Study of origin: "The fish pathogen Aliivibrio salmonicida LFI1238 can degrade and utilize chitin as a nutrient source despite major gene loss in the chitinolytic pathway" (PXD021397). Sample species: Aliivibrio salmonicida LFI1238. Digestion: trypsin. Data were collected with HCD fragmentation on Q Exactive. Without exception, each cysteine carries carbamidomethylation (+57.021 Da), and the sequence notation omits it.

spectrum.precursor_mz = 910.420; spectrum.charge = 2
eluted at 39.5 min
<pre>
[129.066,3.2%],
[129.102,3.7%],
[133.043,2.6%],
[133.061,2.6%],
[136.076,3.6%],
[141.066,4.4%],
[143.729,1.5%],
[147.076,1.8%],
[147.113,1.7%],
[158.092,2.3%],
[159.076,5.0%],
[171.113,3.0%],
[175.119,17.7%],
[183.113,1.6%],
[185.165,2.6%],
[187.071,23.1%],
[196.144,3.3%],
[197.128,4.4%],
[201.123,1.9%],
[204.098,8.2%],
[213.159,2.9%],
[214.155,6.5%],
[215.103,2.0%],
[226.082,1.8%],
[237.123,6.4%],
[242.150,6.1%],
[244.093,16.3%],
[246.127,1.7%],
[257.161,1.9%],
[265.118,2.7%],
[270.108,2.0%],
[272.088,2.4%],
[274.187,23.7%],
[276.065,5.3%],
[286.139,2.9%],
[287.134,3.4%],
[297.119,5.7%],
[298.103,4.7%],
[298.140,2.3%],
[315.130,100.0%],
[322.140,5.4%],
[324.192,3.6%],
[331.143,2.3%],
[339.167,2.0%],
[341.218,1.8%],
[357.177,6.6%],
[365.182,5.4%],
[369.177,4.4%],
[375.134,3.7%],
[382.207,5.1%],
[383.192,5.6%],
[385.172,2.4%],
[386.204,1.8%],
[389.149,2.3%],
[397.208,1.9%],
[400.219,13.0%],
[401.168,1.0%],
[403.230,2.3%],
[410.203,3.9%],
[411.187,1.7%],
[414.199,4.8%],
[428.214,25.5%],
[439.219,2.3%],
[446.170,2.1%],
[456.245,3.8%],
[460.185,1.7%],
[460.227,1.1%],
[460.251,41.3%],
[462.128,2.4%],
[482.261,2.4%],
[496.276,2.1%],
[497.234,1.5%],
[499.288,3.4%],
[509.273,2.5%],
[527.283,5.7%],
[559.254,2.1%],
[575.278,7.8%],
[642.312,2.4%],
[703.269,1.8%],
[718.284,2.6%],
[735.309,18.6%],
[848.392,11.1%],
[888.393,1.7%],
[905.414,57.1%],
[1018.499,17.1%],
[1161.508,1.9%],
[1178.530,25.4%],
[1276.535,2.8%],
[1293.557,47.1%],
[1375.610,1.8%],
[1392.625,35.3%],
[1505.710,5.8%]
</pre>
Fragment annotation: 175.119 (y1); 274.187 (y2); 403.230 (y3); 460.251 (y4); 575.278 (y5); 735.309 (y6); 848.392 (y7); 905.414 (y8); 1018.499 (y9); 1178.530 (y10); 1293.557 (y11); 1392.625 (y12); 1505.710 (y13); 187.071 (b2); 315.130 (b3); 428.214 (b4); 527.283 (b5); 642.312 (b6); 158.092 (y1-NH3); 257.161 (y2-NH3); 386.204 (y3-NH3); 718.284 (y6-NH3); 888.393 (y8-NH3); 1161.508 (y10-NH3); 1276.535 (y11-NH3); 1375.610 (y12-NH3); 297.119 (b3-H2O); 298.103 (b3-NH3); 410.203 (b4-H2O); 411.187 (b4-NH3); 509.273 (b5-H2O); 159.076 (a2); 287.134 (a3); 400.219 (a4); 499.288 (a5); 171.113 (internal LG); 185.165 (internal IV-CO); 213.159 (internal IV); 214.155 (internal QI-CO); 215.103 (internal VD); 242.150 (internal QI); 244.093 (internal DQ); 276.065 (internal DC); 286.139 (internal GEV); 331.143 (internal CLG); 341.218 (internal QIV); 357.177 (internal DQI); 375.134 (internal VDC); 389.149 (internal DCL); 401.168 (internal DGEV); 446.170 (internal DCLG); 456.245 (internal DQIV); 462.128 (internal CDGE); 133.043 (imm(C(cam)))
Shortlist:
1. ADQIVDCLGLCDGEVR: confident, 99%
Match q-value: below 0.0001 | Protein match: Imidazole glycerol phosphate synthase subunit HisH (hisH, B6EJ91) | Residues the ladder does not order: A1-D2